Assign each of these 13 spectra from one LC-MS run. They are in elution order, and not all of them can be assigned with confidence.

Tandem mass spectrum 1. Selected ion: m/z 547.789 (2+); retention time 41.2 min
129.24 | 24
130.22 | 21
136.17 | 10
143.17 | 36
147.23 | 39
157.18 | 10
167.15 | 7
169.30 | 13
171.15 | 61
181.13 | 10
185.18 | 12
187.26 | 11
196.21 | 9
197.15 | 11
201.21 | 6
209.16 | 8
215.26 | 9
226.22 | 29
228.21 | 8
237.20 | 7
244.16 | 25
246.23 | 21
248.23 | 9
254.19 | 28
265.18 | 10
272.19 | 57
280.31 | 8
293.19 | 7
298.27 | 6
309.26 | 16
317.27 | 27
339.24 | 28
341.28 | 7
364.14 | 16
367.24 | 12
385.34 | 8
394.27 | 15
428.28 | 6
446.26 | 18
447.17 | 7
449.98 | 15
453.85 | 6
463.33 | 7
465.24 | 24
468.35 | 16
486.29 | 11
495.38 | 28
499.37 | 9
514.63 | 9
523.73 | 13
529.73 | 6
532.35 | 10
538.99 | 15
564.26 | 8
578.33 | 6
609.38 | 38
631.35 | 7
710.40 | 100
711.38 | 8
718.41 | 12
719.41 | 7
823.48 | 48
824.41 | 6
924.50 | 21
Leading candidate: [+26.0157]-SGTLTYEAVK - fairly confident
Annotation:
129.24: y1-H2O
136.17: immonium Y
143.17: a2
147.23: y1
171.15: b2
228.21: y2-H2O
244.16: a3
246.23: y2
254.19: b3-H2O
272.19: b3
317.27: y3
367.24: b4-H2O
385.34: b4
428.28: y4-H2O
446.26: y4
447.17: y4 isotope
453.85: y8-H2O^2+
468.35: b5-H2O
486.29: b5
538.99: parent-H2O^2+
609.38: y5
631.35: b6-H2O
710.40: y6
711.38: y6 isotope
823.48: y7
824.41: y7 isotope
924.50: y8

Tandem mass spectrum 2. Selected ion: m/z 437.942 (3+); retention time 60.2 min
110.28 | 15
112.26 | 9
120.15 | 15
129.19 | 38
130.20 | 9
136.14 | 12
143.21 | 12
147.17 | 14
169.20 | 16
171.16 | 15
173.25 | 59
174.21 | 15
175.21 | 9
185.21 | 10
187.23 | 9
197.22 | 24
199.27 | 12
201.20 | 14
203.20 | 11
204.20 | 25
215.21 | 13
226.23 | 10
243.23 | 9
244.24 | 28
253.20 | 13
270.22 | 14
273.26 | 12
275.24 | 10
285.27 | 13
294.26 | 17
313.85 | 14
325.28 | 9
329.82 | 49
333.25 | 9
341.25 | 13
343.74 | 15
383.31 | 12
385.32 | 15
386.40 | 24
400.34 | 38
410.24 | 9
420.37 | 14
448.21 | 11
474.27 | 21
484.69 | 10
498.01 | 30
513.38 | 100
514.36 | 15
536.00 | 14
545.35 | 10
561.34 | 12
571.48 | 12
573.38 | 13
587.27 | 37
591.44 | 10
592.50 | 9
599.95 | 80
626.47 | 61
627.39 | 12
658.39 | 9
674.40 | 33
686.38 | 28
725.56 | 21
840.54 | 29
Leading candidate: unassigned

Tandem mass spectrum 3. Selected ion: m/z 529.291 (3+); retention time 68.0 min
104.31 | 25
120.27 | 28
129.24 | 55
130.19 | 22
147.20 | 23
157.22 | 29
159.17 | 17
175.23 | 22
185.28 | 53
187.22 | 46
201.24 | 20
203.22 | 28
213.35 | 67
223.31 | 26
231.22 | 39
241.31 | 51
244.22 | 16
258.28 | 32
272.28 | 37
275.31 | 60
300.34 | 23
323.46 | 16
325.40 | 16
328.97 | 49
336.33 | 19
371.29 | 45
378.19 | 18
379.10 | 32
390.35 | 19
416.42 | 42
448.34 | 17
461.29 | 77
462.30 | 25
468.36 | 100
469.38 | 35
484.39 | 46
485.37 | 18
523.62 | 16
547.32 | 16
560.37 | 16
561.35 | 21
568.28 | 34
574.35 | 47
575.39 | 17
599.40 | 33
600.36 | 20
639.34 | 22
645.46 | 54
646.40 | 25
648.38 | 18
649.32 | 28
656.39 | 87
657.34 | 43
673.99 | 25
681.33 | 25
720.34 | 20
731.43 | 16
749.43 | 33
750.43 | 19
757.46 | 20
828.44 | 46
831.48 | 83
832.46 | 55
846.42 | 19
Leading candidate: [+26.0157]-ITLNMGVGEAIADKK - fairly confident
Annotation:
147.20: y1
231.22: y4^2+
241.31: b2
275.31: y2
323.46: y6^2+
336.33: b3-H2O
378.19: b7^2+
390.35: y3
416.42: y8^2+
461.29: y4
462.30: y4 isotope
468.36: b4
469.38: b4 isotope
523.62: parent-H2O^3+
574.35: y5
575.39: y5 isotope
599.40: b5
639.34: b6-NH3
645.46: y6
646.40: y6 isotope
656.39: b6 or b13^2+
720.34: b14^2+
757.46: y7-NH3
831.48: y8
832.46: y8 isotope

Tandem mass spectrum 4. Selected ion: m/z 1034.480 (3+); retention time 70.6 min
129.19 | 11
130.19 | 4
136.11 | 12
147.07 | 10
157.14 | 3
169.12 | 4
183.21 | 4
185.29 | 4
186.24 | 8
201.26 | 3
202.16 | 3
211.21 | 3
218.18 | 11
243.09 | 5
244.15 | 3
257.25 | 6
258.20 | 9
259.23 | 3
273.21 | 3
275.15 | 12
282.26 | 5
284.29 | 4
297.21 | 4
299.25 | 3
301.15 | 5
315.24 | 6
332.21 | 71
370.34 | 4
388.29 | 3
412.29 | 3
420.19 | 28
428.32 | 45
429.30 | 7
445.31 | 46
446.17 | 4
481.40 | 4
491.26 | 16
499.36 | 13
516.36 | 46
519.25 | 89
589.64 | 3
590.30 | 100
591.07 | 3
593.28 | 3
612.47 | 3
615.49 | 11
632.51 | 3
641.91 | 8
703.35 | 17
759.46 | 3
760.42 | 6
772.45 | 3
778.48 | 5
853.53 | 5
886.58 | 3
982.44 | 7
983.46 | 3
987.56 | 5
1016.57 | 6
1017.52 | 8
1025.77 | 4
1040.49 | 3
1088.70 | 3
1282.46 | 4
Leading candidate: GANFDK[+57.0215]YEGQDIVSNASC[+57.0215]TTNC[+57.0215]LAPLAK - tentative; [+57.0215]-GANFDKYEGQDIVSNASC[+57.0215]TTNC[+57.0215]LAPLAK - doubtful
The doubt is over which residue is modified.
Annotation for the first candidate:
129.19: b2
136.11: immonium Y
147.07: y1
218.18: y2
243.09: b3
428.32: y4
429.30: y4 isotope
481.40: y5-H2O
499.36: y5
612.47: y6
641.91: b11^2+
772.45: y7
853.53: b7
886.58: y8
982.44: b8
983.46: b8 isotope
987.56: y9
1088.70: y10
1282.46: b11

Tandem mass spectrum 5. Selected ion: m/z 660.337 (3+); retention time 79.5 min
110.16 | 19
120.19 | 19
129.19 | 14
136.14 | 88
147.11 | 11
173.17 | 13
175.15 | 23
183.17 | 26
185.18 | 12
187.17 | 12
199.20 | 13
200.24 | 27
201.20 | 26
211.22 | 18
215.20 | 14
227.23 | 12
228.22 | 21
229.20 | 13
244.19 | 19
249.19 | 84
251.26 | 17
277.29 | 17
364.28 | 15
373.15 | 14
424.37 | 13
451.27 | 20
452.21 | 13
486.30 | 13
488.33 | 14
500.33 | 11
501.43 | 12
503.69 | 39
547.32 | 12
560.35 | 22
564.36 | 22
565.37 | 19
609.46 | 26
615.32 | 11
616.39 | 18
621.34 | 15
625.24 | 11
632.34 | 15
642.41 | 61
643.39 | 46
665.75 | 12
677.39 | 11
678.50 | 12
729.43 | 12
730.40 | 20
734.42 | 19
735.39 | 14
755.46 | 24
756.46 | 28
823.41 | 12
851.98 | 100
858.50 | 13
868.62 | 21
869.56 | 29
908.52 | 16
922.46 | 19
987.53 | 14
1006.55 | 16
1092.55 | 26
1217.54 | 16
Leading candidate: YLGGEELTEEEIKQ[+0.9840]ALR - fairly confident
Annotation:
136.14: immonium Y
175.15: y1
249.19: a2
277.29: b2
373.15: b4-H2O or y9^3+
488.33: y4
609.46: y10^2+
616.39: y5
665.75: y11^2+
729.43: y6
730.40: y12^2+
734.42: a7
823.41: y14^2+
851.98: y15^2+
858.50: y7
908.52: y16^2+
987.53: y8
1217.54: y10

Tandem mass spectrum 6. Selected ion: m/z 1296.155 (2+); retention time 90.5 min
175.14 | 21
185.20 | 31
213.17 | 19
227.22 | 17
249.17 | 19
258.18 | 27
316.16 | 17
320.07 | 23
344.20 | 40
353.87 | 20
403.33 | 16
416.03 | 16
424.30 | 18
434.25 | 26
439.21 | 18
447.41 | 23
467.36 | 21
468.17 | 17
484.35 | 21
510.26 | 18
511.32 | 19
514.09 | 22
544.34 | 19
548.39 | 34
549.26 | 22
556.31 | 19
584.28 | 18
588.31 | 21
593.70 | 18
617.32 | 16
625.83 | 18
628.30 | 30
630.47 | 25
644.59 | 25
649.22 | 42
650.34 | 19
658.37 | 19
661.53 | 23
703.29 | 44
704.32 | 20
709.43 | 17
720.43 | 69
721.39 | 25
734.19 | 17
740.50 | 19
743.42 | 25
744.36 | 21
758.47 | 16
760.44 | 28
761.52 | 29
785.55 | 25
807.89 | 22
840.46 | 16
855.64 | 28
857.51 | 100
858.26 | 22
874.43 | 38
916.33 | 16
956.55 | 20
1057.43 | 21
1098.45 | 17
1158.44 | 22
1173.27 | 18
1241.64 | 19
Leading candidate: VIN[+0.9840]DNFGIIEGLM[+15.9949]TTVHATTATQK - tentative; VINDN[+0.9840]FGIIEGLM[+15.9949]TTVHATTATQK - doubtful
The doubt is over which residue is modified.
Annotation for the first candidate:
185.20: a2
213.17: b2
258.18: y2-NH3
447.41: y4
548.39: y5
649.22: y6
650.34: y6 isotope
720.43: y7
721.39: y7 isotope
743.42: b7-H2O
761.52: b7
840.46: y8-NH3
857.51: y8
874.43: b8
956.55: y9
1057.43: y10
1098.45: b10-H2O

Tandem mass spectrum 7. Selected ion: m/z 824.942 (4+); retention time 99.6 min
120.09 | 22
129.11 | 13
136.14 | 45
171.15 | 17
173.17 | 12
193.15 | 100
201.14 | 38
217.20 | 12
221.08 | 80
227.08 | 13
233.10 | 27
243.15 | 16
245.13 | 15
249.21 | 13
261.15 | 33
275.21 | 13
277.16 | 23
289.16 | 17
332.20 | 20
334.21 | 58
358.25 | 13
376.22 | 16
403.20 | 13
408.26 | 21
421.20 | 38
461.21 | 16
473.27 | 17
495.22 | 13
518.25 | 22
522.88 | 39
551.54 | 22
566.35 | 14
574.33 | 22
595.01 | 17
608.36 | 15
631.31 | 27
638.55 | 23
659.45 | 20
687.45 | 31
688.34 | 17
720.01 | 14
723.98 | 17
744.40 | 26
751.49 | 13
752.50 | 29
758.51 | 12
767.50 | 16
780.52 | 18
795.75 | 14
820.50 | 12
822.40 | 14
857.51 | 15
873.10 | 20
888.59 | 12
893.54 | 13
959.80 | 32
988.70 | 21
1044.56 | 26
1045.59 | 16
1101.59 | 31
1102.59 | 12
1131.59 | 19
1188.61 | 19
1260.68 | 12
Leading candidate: GYLSPYFINK[+57.0215]PETGAVELESPFILLADKK - doubtful; GYLSPYFINKPETGAVELESPFILLADK[+57.0215]K - doubtful; GYLSPYFINKPETGAVE[+57.0215]LESPFILLADKK - doubtful
The doubt is over which residue is modified.
Annotation for the first candidate:
120.09: immonium F
129.11: y1-H2O
136.14: immonium Y
193.15: a2
221.08: b2
275.21: y2
334.21: b3
403.20: b4-H2O
421.20: b4
461.21: y4
518.25: b5
522.88: y9^2+
566.35: y10^2+
574.33: y5
687.45: y6
688.34: y6 isotope
820.50: parent-H2O^4+
873.10: y23^3+
959.80: y25^3+
988.70: y26^3+
1044.56: y9
1045.59: y9 isotope
1131.59: y10
1260.68: y11

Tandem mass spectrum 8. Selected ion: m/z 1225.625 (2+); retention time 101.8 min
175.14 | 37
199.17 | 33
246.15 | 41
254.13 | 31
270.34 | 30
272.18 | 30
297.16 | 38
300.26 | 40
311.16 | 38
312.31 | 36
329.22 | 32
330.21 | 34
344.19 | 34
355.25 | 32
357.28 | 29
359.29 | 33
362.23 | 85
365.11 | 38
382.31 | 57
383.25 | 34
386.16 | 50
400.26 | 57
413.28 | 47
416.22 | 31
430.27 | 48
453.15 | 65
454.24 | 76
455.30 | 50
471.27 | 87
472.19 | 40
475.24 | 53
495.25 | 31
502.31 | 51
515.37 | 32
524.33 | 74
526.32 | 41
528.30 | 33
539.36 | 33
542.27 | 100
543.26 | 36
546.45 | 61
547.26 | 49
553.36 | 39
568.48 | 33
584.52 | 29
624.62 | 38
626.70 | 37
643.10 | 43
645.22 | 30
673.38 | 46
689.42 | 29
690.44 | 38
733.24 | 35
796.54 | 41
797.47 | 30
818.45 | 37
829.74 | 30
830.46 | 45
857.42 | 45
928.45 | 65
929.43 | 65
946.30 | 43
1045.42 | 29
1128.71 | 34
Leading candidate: [+43.0058]-TQGAAAFEGAVIAYEPVWAIGTGK - doubtful
Annotation:
330.21: b3
362.23: y4
454.24: b5-H2O
475.24: y5
546.45: y6
690.44: b7
928.45: y9
929.43: b10-H2O

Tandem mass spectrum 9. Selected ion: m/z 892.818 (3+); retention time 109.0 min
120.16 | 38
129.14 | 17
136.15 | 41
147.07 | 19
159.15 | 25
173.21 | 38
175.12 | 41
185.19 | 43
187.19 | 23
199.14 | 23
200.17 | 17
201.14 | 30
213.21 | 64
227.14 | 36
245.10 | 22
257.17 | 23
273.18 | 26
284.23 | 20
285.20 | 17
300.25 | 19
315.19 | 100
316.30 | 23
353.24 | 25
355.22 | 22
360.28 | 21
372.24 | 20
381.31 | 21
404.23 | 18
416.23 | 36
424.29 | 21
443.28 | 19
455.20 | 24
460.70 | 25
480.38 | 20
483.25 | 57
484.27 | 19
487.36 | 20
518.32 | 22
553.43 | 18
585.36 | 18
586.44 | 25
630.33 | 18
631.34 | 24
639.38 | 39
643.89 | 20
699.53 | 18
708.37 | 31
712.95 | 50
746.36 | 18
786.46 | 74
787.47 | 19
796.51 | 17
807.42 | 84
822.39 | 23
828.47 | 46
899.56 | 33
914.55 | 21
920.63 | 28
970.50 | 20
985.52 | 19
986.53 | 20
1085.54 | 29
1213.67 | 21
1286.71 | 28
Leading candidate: [+26.0157]-LLQVGGNVLLLDEPTNDLDIETLR - leaning
Annotation:
175.12: y1
353.24: a3
372.24: y3-NH3
381.31: b3
480.38: b4
518.32: y4
631.34: y5
643.89: y11^2+
699.53: y12-H2O^2+
708.37: b7 or y12^2+
746.36: y6
807.42: b8
822.39: y14^2+
920.63: b9
985.52: y17^2+
1286.71: y11

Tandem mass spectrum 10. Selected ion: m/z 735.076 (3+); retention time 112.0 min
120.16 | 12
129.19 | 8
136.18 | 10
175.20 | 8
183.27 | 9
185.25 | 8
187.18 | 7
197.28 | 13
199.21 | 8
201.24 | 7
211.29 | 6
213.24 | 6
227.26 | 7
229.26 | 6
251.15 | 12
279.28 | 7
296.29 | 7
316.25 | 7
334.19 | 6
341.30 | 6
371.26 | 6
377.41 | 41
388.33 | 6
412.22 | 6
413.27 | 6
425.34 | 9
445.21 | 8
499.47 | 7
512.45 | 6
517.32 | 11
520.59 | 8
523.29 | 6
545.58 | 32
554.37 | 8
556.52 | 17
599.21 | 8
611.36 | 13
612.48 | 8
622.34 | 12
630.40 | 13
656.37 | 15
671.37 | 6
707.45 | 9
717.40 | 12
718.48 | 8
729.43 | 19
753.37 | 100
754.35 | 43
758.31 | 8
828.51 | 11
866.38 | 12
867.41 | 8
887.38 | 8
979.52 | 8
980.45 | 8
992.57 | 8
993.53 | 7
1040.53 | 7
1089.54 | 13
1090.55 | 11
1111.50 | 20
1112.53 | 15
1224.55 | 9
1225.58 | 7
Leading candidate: GVEILK[+57.0215]DLDAILIPGGFGYR - doubtful
Annotation:
120.16: immonium F
129.19: a2
136.18: immonium Y
175.20: y1
377.41: y7^2+
512.45: b5
520.59: b9^2+
556.52: b10^2+
599.21: y5
656.37: y6
717.40: b13-NH3^2+ or b13-H2O^2+
729.43: parent-H2O^3+
753.37: y7
754.35: y7 isotope
866.38: y8
867.41: y8 isotope
979.52: y9
1040.53: b9
1111.50: b10
1112.53: b10 isotope
1224.55: b11
1225.58: b11 isotope

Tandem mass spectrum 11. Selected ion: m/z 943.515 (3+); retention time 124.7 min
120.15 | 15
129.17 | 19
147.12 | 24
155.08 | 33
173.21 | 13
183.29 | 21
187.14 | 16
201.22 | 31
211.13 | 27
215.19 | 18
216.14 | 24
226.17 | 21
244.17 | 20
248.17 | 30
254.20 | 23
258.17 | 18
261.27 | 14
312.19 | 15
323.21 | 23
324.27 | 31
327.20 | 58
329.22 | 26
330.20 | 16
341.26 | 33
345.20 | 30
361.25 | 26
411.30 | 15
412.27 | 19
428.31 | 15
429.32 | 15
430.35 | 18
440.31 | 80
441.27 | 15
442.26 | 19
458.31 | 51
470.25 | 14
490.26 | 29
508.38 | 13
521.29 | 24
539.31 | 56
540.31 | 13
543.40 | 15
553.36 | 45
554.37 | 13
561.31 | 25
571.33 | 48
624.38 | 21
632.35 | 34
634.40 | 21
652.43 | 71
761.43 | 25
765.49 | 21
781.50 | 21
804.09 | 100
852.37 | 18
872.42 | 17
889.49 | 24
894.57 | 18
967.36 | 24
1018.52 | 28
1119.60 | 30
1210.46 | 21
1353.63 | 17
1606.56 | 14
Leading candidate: SGVTILPLLSQIPGVSFTEQEAAELTK - confident
Annotation:
120.15: immonium F
129.17: y1-H2O
147.12: y1
173.21: b4^2+
216.14: a3
226.17: b3-H2O
244.17: b3
248.17: y2
327.20: b4-H2O
345.20: b4
361.25: y3
440.31: b5-H2O
441.27: b5-H2O isotope
458.31: b5
490.26: y4
543.40: a6 or y5-H2O
553.36: b6-H2O
554.37: b6-H2O isotope
561.31: y5
571.33: b6
632.35: y6
761.43: y7
781.50: b8
804.09: y15^2+
872.42: y8-NH3
889.49: y8
894.57: b9
1018.52: y9
1119.60: y10
1353.63: y12

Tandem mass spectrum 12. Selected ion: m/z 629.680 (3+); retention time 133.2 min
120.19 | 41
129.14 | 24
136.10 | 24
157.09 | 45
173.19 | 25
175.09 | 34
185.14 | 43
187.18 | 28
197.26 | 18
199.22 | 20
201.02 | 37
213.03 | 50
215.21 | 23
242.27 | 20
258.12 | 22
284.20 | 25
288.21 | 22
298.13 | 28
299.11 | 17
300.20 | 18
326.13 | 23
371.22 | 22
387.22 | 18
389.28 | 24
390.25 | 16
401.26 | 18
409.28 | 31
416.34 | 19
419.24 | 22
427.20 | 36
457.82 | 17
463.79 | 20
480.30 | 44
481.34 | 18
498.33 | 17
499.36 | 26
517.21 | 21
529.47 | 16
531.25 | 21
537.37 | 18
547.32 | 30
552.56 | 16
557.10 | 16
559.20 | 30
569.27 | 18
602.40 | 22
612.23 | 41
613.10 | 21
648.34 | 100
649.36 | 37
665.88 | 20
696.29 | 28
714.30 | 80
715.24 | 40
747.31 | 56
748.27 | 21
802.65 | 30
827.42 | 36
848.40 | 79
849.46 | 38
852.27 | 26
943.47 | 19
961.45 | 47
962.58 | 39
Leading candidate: [+26.0157]-EGITATDLVLTVTQMLR - fairly confident
Annotation:
157.09: y1-H2O
175.09: y1
185.14: a2
213.03: b2
288.21: y2
298.13: a3
326.13: b3
419.24: y3
427.20: b4
463.79: b9^2+
498.33: b5
531.25: y9^2+
547.32: y4
648.34: y5
649.36: y5 isotope
696.29: b7-H2O
714.30: b7
715.24: b7 isotope
747.31: y6
748.27: y6 isotope
827.42: b8
848.40: y7
849.46: y7 isotope
943.47: y8-H2O
961.45: y8

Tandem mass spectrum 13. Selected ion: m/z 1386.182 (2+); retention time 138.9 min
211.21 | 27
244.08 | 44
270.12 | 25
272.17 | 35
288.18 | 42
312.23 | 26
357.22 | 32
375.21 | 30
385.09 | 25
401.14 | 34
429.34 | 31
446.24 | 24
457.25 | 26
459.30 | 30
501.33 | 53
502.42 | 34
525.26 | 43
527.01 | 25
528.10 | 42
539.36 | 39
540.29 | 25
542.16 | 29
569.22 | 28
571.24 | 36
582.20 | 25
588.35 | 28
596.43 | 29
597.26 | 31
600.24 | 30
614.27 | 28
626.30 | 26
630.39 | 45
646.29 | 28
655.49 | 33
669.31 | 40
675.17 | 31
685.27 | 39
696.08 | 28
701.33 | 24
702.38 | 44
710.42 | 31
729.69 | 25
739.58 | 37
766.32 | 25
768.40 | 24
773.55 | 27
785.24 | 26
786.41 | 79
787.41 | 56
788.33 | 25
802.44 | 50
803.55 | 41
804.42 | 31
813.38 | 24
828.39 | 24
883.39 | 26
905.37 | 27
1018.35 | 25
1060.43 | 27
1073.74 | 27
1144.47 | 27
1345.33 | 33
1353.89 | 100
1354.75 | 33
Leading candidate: [+26.0157]-NMITGAAQM[+15.9949]DGAILVVAATDGPMPQTR - doubtful
Annotation:
244.08: a2
272.17: b2
357.22: a3
385.09: b3
501.33: y4
525.26: b5-H2O
596.43: b6-H2O
597.26: b6-NH3
614.27: b6
685.27: b7
768.40: y7-H2O
785.24: y15^2+ or a8
786.41: y7
813.38: b8
883.39: y8-H2O
1073.74: y10
1144.47: y11

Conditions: Origin (species): Salmonella phage SPN3US. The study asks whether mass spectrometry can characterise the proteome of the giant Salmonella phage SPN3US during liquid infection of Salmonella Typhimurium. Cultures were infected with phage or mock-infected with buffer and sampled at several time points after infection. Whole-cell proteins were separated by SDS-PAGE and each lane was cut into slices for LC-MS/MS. Recorded for this sample: material: cells; medium: M9CA medium with glucose. Digestion: trypsin. Spectrometer: Orbitrap Fusion Lumos. Fragment tolerance: 0.5 m/z.